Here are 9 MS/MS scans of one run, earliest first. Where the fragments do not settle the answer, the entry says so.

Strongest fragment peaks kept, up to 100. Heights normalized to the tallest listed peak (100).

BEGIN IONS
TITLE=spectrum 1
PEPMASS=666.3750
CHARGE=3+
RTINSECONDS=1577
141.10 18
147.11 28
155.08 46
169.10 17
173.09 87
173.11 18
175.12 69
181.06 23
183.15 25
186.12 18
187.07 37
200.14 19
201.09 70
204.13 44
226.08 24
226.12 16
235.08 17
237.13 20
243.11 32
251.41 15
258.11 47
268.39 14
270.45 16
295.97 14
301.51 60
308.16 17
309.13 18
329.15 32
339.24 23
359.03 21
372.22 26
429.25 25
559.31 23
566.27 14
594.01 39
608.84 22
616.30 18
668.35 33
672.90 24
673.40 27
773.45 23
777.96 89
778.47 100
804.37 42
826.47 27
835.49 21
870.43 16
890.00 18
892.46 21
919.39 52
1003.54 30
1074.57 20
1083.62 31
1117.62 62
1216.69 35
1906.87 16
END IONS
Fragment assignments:
y1+ +K	147.11
y4+ +PGA	372.22
y10+	1117.62
y10++	559.31
y11+ +V	1216.69
y11++	608.84
y12++ +K	672.90
y14++ +PL	777.96
b2+ +AE	201.09
b3+ +Q	329.15
b9+	1074.57
y15-NH3++	826.47
a2+	173.09
internal APG	226.12
y12++ M+1	673.40
y14++ M+1	778.47
Proposed peptides:
  AEQNPLKVH[Carbamidomethyl]NLRPAPGAK (confidence 45%)
  AEQNPLKVHNLRPAPGAK[Carbamidomethyl] (confidence 40%)
  another sequence or form (confidence 15%)

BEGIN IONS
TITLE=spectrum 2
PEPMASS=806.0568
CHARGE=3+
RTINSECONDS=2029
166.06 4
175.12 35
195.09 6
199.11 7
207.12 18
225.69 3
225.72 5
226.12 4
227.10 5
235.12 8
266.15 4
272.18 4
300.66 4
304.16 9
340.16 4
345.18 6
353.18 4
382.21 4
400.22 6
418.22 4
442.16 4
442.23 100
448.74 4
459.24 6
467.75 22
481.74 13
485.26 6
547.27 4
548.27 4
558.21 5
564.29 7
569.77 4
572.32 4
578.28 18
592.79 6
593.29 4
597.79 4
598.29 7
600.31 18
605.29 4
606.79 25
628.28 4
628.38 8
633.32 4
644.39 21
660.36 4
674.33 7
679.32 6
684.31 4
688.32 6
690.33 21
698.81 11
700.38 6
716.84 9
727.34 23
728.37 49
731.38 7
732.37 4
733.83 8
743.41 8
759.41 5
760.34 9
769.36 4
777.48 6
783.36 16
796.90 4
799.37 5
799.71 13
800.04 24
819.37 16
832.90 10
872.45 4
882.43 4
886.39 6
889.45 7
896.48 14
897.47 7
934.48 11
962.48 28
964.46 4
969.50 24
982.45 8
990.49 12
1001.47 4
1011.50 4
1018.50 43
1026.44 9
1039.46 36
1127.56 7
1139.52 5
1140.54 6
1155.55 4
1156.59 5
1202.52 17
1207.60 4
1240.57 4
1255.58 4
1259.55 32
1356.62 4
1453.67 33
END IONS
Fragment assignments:
y1+ +R	175.12
y5+	644.39
y6+ +D	759.41
y7+ +H	896.48
y7++	448.74
y8+ +D	1011.50
y9+ +E	1140.54
y10+ +D	1255.58
y10++	628.28
y11+ +T	1356.62
y12+ +P	1453.67
y12++	727.34
b4+	400.22
b6+ +AE	600.31
b6++	300.66
b7+ +Q	728.37
b9+ +PH	962.48
b9++	481.74
b14++	760.34
b16++ +HD	886.39
a6+	572.32
a7+	700.38
a9+	934.48
precursor-H2O+++	799.71
precursor-NH3+++	800.04
internal PTDED	558.21
Proposed peptides:
  RGVSAEQPHPTDEDHDWALVR isolated at M+1 (confidence 99%)
Modifications: none
Chemical formula: C103H155N33O35
Monoisotopic mass: 2414.1363 Da
Residues the ladder does not order: R1-S4, A5-E6, P8-H9, W17-V20

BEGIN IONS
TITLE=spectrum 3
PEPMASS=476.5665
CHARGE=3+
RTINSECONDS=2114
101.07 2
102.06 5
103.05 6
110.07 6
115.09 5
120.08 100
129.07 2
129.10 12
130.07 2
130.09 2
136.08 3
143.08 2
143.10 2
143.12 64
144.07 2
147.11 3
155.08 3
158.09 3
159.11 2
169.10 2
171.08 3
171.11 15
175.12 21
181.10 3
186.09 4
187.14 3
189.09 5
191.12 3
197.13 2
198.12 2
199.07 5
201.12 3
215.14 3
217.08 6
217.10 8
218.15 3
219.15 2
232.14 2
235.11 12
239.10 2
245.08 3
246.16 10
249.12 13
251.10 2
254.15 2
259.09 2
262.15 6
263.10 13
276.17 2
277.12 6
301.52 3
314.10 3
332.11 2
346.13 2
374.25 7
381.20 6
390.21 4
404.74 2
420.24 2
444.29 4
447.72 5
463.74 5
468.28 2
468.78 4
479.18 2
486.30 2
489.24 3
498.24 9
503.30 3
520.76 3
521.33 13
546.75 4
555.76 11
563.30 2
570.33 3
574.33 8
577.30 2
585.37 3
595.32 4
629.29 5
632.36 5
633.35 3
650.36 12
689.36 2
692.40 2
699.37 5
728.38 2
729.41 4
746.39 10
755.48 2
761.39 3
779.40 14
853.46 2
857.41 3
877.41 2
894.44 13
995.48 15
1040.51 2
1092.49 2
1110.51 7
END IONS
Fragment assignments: nothing assigned
Proposed peptides: unassigned

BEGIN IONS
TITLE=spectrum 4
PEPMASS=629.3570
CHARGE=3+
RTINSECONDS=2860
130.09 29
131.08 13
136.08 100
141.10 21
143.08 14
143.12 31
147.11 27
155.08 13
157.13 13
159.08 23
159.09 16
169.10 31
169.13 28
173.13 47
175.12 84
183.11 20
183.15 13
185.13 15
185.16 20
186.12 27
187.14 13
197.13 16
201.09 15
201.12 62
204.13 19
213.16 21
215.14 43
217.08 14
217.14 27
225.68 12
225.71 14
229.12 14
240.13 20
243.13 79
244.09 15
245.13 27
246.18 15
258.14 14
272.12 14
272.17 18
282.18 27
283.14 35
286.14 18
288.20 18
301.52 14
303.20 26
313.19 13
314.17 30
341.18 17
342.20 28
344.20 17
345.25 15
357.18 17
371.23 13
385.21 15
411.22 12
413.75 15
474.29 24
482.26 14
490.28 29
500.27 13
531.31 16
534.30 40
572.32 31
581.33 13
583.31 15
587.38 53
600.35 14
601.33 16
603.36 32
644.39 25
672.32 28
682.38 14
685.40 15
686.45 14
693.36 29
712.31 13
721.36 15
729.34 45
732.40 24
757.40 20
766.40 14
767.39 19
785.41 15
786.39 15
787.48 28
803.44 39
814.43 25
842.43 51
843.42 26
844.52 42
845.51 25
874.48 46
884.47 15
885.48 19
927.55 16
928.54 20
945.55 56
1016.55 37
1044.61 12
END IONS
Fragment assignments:
y1+ +K	147.11
y2+ +V	246.18
y3+ +V	345.25
y3++	173.13
y4+ +E	474.29
y5+ +I	587.38
y6+ +V	686.45
y7+ +T	787.48
y8+ +G	844.52
y9+ +T	945.55
b5+	672.32
b6+ +G	729.34
b7+ +I	842.43
y1-NH3+	130.09
y8-H2O++	413.75
y9-H2O+	927.55
y9-NH3+	928.54
y15-H2O++	785.41
b2-NH3+	282.18
b2-H2O++	141.10
b3-NH3+	411.22
b6-NH3+	712.31
a1+	143.12
a7+	814.43
internal VTG-H2O	240.13
internal VTG	258.14
internal DGI	286.14
internal VIE	342.20
internal DGIV	385.21
Proposed peptides:
  [Carbamidomethyl]-IKEEDGIVTGTVIEVVK (confidence 50%)
  IKEED[Carbamidomethyl]GIVTGTVIEVVK (confidence 10%)
  IK[Carbamidomethyl]EEDGIVTGTVIEVVK (confidence 10%)
  another sequence or form (confidence 30%)

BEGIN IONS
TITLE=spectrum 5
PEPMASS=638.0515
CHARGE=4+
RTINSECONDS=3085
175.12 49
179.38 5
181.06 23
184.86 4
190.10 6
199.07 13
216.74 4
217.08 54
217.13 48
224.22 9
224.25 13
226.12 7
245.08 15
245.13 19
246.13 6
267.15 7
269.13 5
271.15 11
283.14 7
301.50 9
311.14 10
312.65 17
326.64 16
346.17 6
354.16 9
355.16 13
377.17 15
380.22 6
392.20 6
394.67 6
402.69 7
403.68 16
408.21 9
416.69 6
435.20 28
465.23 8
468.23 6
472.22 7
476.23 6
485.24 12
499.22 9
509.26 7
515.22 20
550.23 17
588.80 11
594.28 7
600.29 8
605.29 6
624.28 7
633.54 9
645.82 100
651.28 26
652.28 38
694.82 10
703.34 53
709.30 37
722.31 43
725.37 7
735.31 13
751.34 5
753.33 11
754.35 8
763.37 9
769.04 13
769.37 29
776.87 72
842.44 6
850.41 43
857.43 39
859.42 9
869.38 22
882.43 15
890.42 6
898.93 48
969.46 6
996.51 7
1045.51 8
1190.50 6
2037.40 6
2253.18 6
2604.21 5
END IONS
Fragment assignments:
y1+ +R	175.12
y6+	857.43
y8++ +YR	588.80
y9++ +N	645.82
y10++ +N[Deamidated]	703.34
y11++ +F	776.87
y12++ +F	850.41
y13++ +P	898.93
y18+++	769.04
b2+ +DE	245.08
b5+ +GGR	515.22
b6+ +H	652.28
b6++	326.64
b7+ +T	753.33
b7++	377.17
b9++ +PF	499.22
y3-NH3+	468.23
y7-NH3+	996.51
y10-NH3++	694.82
y13-NH3++	890.42
b8-H2O++	416.69
a2+	217.08
a6+	624.28
precursor-H2O++++	633.54
internal PF-CO	217.13
internal PQ	226.12
internal PF	245.13
internal GGR	271.15
internal FY-CO	283.14
internal FY	311.14
internal PFF	392.20
internal GGRH	408.21
Proposed peptides:
  DEGGRHTPFFN[Deamidated]NYRPQFYFR (confidence 98%)
Modifications: deamidation on N11
Chemical formula: C118H157N33O32
Monoisotopic mass: 2548.1672 Da
Precursor error: +3.8 ppm
Residues the ladder does not order: D1-E2, G3-R5, Y13-R14, P15-F19

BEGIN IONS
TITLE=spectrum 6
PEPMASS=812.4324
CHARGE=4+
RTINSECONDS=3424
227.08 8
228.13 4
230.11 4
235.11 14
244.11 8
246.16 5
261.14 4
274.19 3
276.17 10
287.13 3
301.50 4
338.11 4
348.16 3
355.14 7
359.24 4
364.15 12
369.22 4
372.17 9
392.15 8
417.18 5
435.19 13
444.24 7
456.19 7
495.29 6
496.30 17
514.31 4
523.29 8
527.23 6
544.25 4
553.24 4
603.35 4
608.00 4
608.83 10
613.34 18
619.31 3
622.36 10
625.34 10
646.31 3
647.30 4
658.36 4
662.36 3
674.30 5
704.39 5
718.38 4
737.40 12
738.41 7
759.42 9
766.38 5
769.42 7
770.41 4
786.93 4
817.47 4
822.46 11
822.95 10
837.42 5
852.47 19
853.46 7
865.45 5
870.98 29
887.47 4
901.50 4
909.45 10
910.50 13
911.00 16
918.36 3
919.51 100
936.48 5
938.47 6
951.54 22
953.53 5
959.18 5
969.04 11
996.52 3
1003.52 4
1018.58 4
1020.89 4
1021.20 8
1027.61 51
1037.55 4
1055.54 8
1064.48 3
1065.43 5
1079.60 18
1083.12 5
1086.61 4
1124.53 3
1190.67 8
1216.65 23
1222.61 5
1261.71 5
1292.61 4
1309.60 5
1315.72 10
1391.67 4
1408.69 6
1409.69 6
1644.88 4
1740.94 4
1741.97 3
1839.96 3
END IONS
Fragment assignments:
y2+ +AR	246.16
y3+ +L	359.24
y4+ +H	496.30
y5+ +E	625.34
y7+ +NI	852.47
y8+ +V	951.54
y9+ +Q	1079.60
y10+ +H	1216.65
y10++	608.83
y11+ +V	1315.72
y11++	658.36
y15++	822.46
y16+ +P	1740.94
y16++	870.98
y17++ +P	919.51
y17+++	613.34
y18++ +V	969.04
y19++ +V	1018.58
b2+ +WG	244.11
b3+ +Q	372.17
b5+ +TA	544.25
b12+	1408.69
b17++	909.45
y17-H2O++	910.50
y17-NH3++	911.00
b3-NH3+	355.14
b4-NH3+	456.19
b5-NH3+	527.23
b6-NH3+	674.30
b8-NH3+	918.36
b9-NH3+	1065.43
b11-NH3+	1292.61
b11-H2O++	646.31
b12-NH3+	1391.67
internal QV	228.13
internal QT	230.11
internal FK	276.17
internal GQT	287.13
internal FDE	392.15
internal TAFD	435.19
internal PPGTGI	523.29
b12+ M+1	1409.69
Proposed peptides:
  WGQTAFDEFKVVPPGTGIVHQVNIEHLAR isolated at M+1 (confidence 99%)
Modifications: none
Chemical formula: C149H225N41O41
Monoisotopic mass: 3244.6782 Da
Residues the ladder does not order: W1-G2, T4-A5, F6-K10, G15-G17, N23-I24, A28-R29

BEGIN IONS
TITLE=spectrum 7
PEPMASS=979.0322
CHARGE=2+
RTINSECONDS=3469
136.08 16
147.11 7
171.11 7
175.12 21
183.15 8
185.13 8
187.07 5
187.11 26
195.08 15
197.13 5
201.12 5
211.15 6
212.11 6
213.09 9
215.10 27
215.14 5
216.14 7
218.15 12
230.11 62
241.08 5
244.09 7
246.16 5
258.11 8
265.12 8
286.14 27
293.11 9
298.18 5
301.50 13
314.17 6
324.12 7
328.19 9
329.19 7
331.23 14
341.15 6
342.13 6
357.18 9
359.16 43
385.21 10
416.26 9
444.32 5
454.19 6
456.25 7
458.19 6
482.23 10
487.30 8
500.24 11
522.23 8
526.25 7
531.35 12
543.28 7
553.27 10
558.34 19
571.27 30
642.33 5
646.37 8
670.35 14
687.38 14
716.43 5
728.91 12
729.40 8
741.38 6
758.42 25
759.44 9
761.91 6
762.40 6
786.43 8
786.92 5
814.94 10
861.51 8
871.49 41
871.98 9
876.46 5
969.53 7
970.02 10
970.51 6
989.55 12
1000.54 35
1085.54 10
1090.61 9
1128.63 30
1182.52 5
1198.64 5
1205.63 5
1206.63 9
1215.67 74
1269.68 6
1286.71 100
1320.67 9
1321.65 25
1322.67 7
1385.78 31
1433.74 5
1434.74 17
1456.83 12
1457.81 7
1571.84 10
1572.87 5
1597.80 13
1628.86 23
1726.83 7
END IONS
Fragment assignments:
y1+ +R	175.12
y2+ +A	246.16
y4+ +GL	416.26
y5+ +A	487.30
y6+ +A	558.34
y7+ +E	687.38
y8+ +A	758.42
y9+ +L	871.49
y10+ +E	1000.54
y11+ +K	1128.63
y12+ +S	1215.67
y13+ +A	1286.71
y14+ +V	1385.78
y15+ +A	1456.83
y15++	728.91
y16+ +D	1571.84
y16++	786.43
y17+ +G	1628.86
y17++	814.94
b2+ +DV	215.10
b3+ +L	328.19
b4+ +G	385.21
b5+ +D	500.24
b6+ +A	571.27
b7+ +V	670.35
b8+ +A	741.38
b11+ +SKE	1085.54
b11++	543.28
b12+ +L	1198.64
b13+ +A	1269.68
b17+	1597.80
b5-H2O+	482.23
b6-H2O+	553.27
b16-NH3++	762.40
a2+	187.11
precursor-H2O++	969.53
precursor-NH3++	970.02
internal LG	171.11
internal LA	185.13
internal DA	187.07
internal SK	216.14
internal GDA	244.09
internal LGD	286.14
internal ELA	314.17
internal AVAS	329.19
internal LGDA	357.18
Proposed peptides:
  DVLGDAVASKELAEAAGLAR isolated at M+1 (confidence 99%)
Modifications: none
Chemical formula: C83H142N24O30
Monoisotopic mass: 1955.0324 Da
Residues the ladder does not order: D1-V2

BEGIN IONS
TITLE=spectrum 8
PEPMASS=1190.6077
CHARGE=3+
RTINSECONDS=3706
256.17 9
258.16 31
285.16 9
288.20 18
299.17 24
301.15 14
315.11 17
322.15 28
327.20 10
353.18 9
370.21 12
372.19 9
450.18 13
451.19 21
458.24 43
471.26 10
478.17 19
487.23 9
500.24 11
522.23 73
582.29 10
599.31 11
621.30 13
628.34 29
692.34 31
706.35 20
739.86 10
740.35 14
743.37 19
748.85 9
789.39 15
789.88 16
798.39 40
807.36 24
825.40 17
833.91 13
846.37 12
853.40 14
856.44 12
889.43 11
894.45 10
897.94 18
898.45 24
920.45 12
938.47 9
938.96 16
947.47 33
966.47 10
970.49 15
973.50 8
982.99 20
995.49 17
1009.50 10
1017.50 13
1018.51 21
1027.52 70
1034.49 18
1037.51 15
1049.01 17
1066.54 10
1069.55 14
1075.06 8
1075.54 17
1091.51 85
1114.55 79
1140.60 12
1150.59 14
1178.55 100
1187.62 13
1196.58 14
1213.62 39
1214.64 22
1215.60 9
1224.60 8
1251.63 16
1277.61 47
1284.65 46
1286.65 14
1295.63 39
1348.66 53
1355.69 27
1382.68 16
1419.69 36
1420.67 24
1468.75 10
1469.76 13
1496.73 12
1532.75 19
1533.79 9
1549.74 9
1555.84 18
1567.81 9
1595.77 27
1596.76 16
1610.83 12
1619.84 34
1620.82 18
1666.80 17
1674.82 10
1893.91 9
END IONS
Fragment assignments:
y2+ +M[Oxidation]R	322.15
y3+ +E	451.19
y4+ +A	522.23
y5+ +V	621.30
y6+ +A	692.34
y7+ +D	807.36
y8+ +L	920.45
y9+ +N	1034.49
y10+ +G	1091.51
y11+ +S	1178.55
y12+ +V	1277.61
y13+ +A	1348.66
y14+ +A	1419.69
y15+ +L	1532.75
y17+ +AA	1674.82
b5+	471.26
b6+ +Q	599.31
b9+ +SHA	894.45
b10+ +T	995.49
b12+ +SN	1196.58
b13+ +V	1295.63
b14+ +S	1382.68
b15+ +N	1496.73
b15++	748.85
b16+ +V	1595.77
b16++	798.39
b17+ +A	1666.80
b17++	833.91
b18++ +Q	897.94
b19+ +V	1893.91
b19++	947.47
b20++ +A	982.99
b21++ +A	1018.51
b22++ +L	1075.06
y2-CH4SO+	258.16
y4-CH4SO+	458.24
y6-CH4SO+	628.34
y7-CH4SO+	743.37
y9-CH4SO+	970.49
y11-CH4SO+	1114.55
y12-CH4SO+	1213.62
y13-CH4SO+	1284.65
y14-CH4SO+	1355.69
y21-H2O++	1027.52
b6-NH3+	582.29
b15-H2O++	739.86
b15-NH3++	740.35
b16-H2O++	789.39
b16-NH3++	789.88
b17-NH3++	825.40
b18-NH3++	889.43
b19-H2O++	938.47
b19-NH3++	938.96
b21-H2O++	1009.50
b22-NH3++	1066.54
internal AAL	256.17
internal NVA	285.16
internal VAQ	299.17
internal SNV	301.15
internal AALA	327.20
internal AQVA	370.21
internal SNVA	372.19
Proposed peptides:
  AATNLQSHATSNVSNVAQVAALAAVSGNLDAVAEM[Oxidation]R isolated at M+2 (confidence 99%)
Modifications: oxidation on M35
Chemical formula: C147H247N47O54S
Monoisotopic mass: 3566.7747 Da
Residues the ladder does not order: A1-L5, S7-A9, S11-N12, M35-R36

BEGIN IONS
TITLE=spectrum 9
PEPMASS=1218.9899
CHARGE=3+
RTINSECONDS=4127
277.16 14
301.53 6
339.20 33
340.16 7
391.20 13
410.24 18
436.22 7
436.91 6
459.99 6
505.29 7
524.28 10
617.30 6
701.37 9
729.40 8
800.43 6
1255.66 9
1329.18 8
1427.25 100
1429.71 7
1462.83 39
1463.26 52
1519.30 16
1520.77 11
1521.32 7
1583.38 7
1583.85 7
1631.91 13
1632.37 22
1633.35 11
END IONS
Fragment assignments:
y6+	701.37
y22++	1255.66
y23++ +F	1329.18
y25++ +PV	1427.25
y27++ +LA	1519.30
y28++ +Q	1583.38
b2+ +YL	277.16
b3+ +N	391.20
b6+ +PQL	729.40
b7+ +A	800.43
y9-H2O++	505.29
internal PQL	339.20
internal NPQ	340.16
internal PQLA	410.24
Proposed peptides:
  YLNPQLAPVFAQLSTAQVLFNYFGRLPAEQTR isolated at M+2 (confidence 85%)
  another sequence or form (confidence 15%)
Modifications: none
Chemical formula: C170H258N44O46
Monoisotopic mass: 3651.9202 Da
Residues the ladder does not order: Y1-L2, P8-V9, A11-L26, P27-R32

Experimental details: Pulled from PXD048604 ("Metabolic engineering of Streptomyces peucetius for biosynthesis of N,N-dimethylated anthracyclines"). The material is from Streptomyces peucetius subsp. caesius. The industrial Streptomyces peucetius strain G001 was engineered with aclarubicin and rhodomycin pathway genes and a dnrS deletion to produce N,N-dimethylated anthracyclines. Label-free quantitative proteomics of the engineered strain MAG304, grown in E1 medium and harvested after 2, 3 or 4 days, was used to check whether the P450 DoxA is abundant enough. Peptides were produced with trypsin as the protease. Fragment spectra were generated by HCD and measured on Q Exactive HF.